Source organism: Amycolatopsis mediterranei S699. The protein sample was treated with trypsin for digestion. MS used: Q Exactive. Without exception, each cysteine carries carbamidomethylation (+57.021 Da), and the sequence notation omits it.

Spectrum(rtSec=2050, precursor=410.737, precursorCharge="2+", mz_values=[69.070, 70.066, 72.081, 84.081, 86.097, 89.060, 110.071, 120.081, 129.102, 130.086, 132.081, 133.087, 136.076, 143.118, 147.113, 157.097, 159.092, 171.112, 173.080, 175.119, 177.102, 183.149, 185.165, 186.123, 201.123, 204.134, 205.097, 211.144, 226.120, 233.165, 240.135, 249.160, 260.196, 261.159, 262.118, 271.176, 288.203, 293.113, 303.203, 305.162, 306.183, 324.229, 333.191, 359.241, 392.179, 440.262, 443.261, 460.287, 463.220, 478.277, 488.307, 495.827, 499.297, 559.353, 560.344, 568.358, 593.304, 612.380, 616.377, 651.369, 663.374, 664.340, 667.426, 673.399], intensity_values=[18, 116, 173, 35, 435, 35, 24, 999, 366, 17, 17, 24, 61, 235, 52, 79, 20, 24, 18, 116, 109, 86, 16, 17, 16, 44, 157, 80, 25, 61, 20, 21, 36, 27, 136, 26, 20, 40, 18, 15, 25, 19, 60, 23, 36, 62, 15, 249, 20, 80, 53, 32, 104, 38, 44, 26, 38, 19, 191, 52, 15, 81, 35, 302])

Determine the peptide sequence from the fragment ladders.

The precursor at m/z 410.737 with charge 2+ has a neutral mass of 819.459 Da.

The y-ion series, read from the C-terminus, with a start of 19.018 (water plus a proton):
y1 175.119: +156.101 = R
y2 288.203: +113.084 = L/I
y3 359.241: +71.038 = A
y4 460.287: +101.046 = T
y5 559.353: +99.066 = V
y6 616.377: +57.024 = G
y7 673.399: +57.022 = G
Final y -> MH+: 147.07 = F

b ladder (N-terminus first), start = proton (1.007):
b2 205.097: +204.090 = a gap that may be F + G (this step gives no order)
b3 262.118: +57.021 = G

Peptide: FGGVTALR | calculated mass: 819.460 Da. The mass differences alone cannot distinguish L from I.

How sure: 99%
Annotation:
  120.081 imm. F
  86.097 imm. L/I
  129.102 internal GV-CO
  673.399 y7
  460.287 y4
  616.377 y6
  72.081 imm. V
  205.097 b2
  262.118 b3
  175.119 y1
  177.102 a2
  157.097 internal GV
  559.353 y5
  271.176 y2-NH3
  359.241 y3
  288.203 y2
  201.123 internal VT
  443.261 y4-NH3